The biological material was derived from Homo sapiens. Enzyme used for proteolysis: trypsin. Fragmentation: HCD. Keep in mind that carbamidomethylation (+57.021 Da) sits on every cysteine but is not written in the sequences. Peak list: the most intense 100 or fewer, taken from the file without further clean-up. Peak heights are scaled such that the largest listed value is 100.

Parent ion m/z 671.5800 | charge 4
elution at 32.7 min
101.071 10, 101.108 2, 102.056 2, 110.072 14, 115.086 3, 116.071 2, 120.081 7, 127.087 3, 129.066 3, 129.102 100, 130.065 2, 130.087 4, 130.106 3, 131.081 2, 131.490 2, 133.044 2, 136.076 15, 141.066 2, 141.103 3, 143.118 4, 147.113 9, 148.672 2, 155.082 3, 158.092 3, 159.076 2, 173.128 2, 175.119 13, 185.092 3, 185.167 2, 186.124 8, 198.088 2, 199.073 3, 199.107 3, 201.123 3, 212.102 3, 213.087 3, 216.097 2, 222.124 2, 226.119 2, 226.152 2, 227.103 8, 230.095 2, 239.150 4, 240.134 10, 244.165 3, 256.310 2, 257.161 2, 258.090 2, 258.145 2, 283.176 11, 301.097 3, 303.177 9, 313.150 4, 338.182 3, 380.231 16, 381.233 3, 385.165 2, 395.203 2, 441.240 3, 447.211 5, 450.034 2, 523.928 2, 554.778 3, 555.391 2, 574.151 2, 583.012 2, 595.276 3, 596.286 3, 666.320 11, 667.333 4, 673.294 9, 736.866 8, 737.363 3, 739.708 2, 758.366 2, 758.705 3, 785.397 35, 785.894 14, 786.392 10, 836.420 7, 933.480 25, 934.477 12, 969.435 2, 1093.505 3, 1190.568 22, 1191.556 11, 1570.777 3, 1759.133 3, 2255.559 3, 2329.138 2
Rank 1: KCSAPEPSQ[Deamidated]KPPGKPCPGLAYEQR (80%); alternatively KCSAPEPSQKPPGKPCPGLAYEQR at M+1 (20%)
Either deamidation, or the instrument picked a heavier isotope.
Protein match: Properdin (CFP, P27918)
Protein positions: 223-246
Organism: Homo sapiens
Peaks accounted for (best match): 175.119: y1, 303.177: y2, 595.276: y4, 666.320: y5, 836.420: y7, 933.480: y8, 1093.505: y9, 1190.568: y10, 736.866: y13^2, 785.397: y14^2, 523.928: y14^3, 447.211: b4, 673.294: b6, 158.092: y1-NH3, 101.108: a1, 667.333: p-NH3^4, 283.176: int(PGK), 380.231: int(KPPG), 596.286: int(PCPGLA), 101.071: Q immonium, 102.056: E immonium, 133.044: C(cam) immonium, 136.076: Y immonium, 381.233: int(KPPG) isotope, 737.363: y13^2 isotope, 785.894: y14^2 isotope, 786.392: y14^2 2nd isotope, 934.477: y8 isotope